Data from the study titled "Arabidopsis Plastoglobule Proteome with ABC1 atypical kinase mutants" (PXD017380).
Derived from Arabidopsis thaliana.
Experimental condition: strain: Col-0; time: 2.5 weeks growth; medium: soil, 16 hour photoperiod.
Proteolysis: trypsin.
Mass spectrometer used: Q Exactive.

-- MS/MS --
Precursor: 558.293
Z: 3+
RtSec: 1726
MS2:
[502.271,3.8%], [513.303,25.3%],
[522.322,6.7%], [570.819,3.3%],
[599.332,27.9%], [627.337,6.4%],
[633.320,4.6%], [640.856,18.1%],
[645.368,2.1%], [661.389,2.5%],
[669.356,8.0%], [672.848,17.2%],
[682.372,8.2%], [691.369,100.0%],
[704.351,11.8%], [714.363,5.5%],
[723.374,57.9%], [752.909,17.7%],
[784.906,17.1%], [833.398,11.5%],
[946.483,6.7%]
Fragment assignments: 522.322 [y4] | 513.303 [y8++] | 570.819 [y9++ +D] | 599.332 [y10++ +G] | 672.848 [y11++ +M(+15.99)] | 723.374 [y12++ +T] | 661.389 [y5-NH3] | 691.369 [y12-CH4SO++] | 714.363 [y12-H2O++]
Ranking:
  NITM(+15.99)GDSFIRPHLR: 90%
Modified residues: oxidation on M4 | Calculated monoisotopic mass: 1671.8515 Da | Explained intensity: 68% | Backbone bonds with an ion: 6 of 13 | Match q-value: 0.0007